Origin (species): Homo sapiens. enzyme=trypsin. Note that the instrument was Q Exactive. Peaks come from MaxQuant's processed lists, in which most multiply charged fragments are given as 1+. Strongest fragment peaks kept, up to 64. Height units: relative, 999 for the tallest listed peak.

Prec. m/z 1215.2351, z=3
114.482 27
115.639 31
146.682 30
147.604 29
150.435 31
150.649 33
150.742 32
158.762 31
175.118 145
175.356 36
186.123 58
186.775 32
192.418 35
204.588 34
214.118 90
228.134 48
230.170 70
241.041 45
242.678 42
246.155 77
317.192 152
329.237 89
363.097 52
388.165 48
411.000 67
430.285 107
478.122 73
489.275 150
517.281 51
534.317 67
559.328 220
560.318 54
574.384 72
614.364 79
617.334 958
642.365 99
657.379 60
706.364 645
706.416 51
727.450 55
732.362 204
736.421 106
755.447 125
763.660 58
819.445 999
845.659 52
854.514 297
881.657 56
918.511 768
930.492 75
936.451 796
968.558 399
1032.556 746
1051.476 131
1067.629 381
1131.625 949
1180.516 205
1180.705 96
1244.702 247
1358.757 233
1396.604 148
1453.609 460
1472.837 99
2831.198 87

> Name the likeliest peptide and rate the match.
[TMT6plex]-VTEM[Oxidation]LVNVLNIC[Carbamidomethyl]SDDELGSEEDGFDGATAAAR, very high

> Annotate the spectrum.
y1 at 175.118, internal-VN-CO at 186.123, internal-VN at 214.118, internal-LN at 228.134, cleaved tag at 230.170, y2 at 246.155, y3 at 317.192, b1 at 329.237, internal-C[Carbamidomethyl]SD at 363.097, internal-NIC[Carbamidomethyl] at 388.165, b2 at 430.285, internal-C[Carbamidomethyl]SDD at 478.122, y5 at 489.275, b3 at 559.328, y6 at 560.318, y7 at 617.334, b4-CH4SO at 642.365, b4 at 706.364, y8 at 732.362, b5-CH4SO at 755.447, b5 at 819.445, b6-CH4SO at 854.514, b6 at 918.511, y10 at 936.451, b7-CH4SO at 968.558, b7 at 1032.556, y11 at 1051.476, b8-CH4SO at 1067.629, b8 at 1131.625, y12 at 1180.516, b9-CH4SO at 1180.705, b9 at 1244.702, b10 at 1358.757, y14 at 1396.604, y15 at 1453.609